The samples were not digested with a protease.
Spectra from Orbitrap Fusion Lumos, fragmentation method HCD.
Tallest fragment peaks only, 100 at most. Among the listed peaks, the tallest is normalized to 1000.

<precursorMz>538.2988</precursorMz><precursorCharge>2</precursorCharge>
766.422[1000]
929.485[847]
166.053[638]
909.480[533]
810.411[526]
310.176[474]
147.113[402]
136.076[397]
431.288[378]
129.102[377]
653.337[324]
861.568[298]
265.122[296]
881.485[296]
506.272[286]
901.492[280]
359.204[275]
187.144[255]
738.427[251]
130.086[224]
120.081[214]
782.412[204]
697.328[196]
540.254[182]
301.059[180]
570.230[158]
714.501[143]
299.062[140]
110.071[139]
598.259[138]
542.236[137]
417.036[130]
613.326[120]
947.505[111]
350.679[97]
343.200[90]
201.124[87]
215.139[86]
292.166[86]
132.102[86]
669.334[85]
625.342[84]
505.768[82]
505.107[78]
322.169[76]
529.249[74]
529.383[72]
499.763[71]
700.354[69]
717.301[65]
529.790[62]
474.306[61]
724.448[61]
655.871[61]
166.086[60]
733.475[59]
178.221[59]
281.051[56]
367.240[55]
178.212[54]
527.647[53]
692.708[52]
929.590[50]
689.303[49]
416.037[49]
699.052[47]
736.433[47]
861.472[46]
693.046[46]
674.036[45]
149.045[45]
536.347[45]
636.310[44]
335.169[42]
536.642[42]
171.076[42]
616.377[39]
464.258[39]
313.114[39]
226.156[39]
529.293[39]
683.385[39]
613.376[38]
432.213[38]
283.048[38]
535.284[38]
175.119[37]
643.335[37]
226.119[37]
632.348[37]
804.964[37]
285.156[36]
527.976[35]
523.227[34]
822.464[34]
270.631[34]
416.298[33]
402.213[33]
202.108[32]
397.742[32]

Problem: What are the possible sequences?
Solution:
  [-17.0265]-QSNARLLYK: almost certain

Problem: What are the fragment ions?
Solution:
147.113: y1
310.176: y2
536.347: y4
313.114: b3
540.254: b5
270.631: b5++
653.337: b6
766.422: b7
929.485: b8
129.102: y1-H2O
130.086: y1-NH3
292.166: y2-H2O
523.227: b5-NH3
636.310: b6-NH3
171.076: a2
625.342: a6
738.427: a7
901.492: a8
529.293: precursor-H2O++
529.790: precursor-NH3++
136.076: Y immonium

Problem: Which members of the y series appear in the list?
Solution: y1, y2 and y4.

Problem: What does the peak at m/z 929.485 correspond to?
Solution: What appears at m/z 929.485 is b8, namely the first 8 residues (QSNARLLY), charge 1+.

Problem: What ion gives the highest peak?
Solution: m/z 766.422 = b7; the first 7 residues (QSNARLL), charge 1+.

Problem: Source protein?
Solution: Aryl hydrocarbon receptor (AHR, P35869), residues 364 to 372.